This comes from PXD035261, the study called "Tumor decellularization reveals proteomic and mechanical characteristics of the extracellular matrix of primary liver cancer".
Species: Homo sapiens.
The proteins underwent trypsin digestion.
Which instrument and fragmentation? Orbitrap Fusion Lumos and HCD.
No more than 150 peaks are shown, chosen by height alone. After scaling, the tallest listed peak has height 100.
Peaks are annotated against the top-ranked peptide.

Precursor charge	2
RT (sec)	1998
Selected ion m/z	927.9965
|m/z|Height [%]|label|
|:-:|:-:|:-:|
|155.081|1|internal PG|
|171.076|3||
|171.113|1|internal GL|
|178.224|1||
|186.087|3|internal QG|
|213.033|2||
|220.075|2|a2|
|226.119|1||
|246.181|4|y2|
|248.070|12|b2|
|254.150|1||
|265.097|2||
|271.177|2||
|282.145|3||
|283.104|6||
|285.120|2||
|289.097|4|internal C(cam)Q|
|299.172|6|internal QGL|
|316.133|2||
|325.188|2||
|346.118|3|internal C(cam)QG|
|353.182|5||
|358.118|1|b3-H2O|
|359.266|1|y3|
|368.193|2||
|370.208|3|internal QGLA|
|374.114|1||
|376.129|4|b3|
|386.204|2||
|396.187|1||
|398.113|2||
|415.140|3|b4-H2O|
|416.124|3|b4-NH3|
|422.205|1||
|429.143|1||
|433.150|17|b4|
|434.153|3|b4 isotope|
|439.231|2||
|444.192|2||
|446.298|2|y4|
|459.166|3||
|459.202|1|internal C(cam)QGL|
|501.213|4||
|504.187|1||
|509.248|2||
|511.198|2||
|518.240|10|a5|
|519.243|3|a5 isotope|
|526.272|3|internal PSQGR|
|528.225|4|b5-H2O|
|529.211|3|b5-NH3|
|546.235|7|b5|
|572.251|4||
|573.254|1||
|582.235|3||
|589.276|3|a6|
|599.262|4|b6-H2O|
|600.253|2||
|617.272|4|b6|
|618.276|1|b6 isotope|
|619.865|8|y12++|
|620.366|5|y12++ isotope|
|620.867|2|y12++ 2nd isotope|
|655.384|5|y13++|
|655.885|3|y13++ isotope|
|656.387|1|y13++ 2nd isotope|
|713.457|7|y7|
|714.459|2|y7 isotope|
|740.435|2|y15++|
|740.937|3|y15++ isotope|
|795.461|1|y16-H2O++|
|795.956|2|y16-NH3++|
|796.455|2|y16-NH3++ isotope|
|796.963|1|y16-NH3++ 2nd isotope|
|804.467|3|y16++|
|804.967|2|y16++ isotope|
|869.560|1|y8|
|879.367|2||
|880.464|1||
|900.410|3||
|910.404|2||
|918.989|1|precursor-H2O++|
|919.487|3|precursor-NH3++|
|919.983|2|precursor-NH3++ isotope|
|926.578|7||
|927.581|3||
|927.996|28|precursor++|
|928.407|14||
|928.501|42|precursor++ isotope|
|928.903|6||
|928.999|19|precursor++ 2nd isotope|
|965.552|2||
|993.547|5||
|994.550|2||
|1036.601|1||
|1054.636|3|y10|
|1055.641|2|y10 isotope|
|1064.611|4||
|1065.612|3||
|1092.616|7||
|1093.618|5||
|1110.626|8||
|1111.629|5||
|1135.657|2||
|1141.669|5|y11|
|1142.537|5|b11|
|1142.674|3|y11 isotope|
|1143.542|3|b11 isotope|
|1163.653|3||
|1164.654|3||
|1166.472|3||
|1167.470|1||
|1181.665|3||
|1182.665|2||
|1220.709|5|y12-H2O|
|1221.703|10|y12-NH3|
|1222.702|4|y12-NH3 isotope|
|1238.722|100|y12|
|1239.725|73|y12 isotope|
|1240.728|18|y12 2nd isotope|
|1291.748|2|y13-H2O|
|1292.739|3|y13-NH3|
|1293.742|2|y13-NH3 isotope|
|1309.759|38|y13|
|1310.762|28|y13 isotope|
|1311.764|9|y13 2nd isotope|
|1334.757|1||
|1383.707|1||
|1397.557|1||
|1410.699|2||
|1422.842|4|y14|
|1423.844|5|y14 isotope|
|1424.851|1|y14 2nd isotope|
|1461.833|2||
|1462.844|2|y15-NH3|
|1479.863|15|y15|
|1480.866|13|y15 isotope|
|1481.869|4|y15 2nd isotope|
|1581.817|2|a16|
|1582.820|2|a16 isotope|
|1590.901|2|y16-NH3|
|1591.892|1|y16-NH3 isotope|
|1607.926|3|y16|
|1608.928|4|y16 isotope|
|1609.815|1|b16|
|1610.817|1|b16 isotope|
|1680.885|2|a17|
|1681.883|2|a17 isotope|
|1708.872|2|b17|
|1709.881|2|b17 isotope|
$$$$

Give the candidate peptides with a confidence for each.
SC(cam)QGLAPSQGRPGLSLVK
Reliability: high, 99%

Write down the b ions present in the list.
b2, b3, b4, b5, b6, b11, b16 and b17.

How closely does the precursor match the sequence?
The theoretical value, m/z 927.9964, yields a relative error of +0.2 ppm.

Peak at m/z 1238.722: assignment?
Peak m/z 1238.722 -> y12: the last 12 residues (PSQGRPGLSLVK), charge 1+.

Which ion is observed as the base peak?
Identity of m/z 1238.722: y12 - the last 12 residues (PSQGRPGLSLVK), charge 1+.